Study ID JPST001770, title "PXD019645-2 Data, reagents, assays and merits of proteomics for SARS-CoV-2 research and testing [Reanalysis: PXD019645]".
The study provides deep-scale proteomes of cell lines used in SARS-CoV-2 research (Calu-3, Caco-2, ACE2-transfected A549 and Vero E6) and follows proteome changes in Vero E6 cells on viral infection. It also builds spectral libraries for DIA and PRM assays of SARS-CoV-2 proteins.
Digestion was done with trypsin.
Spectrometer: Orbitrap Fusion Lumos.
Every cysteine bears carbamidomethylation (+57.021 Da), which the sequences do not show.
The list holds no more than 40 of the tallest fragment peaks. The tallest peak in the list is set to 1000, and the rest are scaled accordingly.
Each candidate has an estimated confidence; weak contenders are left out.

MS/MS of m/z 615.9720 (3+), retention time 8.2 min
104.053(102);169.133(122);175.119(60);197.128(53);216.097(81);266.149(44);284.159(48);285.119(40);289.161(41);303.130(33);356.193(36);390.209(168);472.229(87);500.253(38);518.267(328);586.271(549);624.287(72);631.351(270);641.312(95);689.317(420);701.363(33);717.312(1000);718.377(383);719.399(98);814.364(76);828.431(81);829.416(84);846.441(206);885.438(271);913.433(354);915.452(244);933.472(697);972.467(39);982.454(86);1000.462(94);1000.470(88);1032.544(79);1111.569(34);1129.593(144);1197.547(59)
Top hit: RWENMPVSQSLQTNR (near certain, 99%)
PTMs: none
Formula: C77H124N26O25S
Mass error: -0.5 ppm
Explained intensity: 90%
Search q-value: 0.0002
Precursor neutral mass: 1844.894 Da
Ion assignments: 717.31: b5; 933.47: y8; 586.27: b4; 689.32: a5; 718.38: y6; 913.43: b7; 518.27: y4; 885.44: a7; 631.35: y5; 846.44: y7; 390.21: y3; 1129.59: y10; 169.13: int(PV-CO); 104.05: imm M; 1000.47: b8; 472.23: b3; 982.45: b8-H2O; 829.42: y7-NH3; 216.10: int(SQ); 828.43: y7-H2O; 1032.54: y9; 814.36: b6; 175.12: y1; 1197.55: b10-H2O; 197.13: int(PV); 284.16: int(PVS); 266.15: int(PVS-H2O); 289.16: y2; 285.12: int(SQS-H2O); 972.47: a8; 500.25: y4-H2O; 303.13: int(SQS); 701.36: y6-NH3